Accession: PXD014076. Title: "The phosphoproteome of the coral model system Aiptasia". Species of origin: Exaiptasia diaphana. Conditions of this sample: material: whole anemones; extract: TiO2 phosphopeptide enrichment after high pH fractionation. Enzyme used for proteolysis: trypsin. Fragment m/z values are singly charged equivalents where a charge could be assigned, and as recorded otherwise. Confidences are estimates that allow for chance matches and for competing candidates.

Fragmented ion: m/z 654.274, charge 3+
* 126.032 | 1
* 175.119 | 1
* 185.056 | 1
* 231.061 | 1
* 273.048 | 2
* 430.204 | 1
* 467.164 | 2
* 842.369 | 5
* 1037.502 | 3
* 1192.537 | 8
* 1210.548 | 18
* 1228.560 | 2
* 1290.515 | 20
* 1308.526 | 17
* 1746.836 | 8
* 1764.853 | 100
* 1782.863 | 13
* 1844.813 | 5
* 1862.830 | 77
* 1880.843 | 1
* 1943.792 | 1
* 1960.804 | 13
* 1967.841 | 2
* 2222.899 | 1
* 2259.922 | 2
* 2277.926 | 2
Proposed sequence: GSREPS(ph)YHGSRDS(ph)LPR
Posterior probability: 15%
Next best: GSREPSYHGS(ph)RDS(ph)LPR (10%); GSREPS(ph)YHGS(ph)RDSLPR (10%); GSREPSY(ph)HGSRDS(ph)LPR (10%)
Precursor neutral mass: 1959.800 Da
Identified fragments, assuming the first: 175.119 y1 | 430.204 b4 | 1960.804 p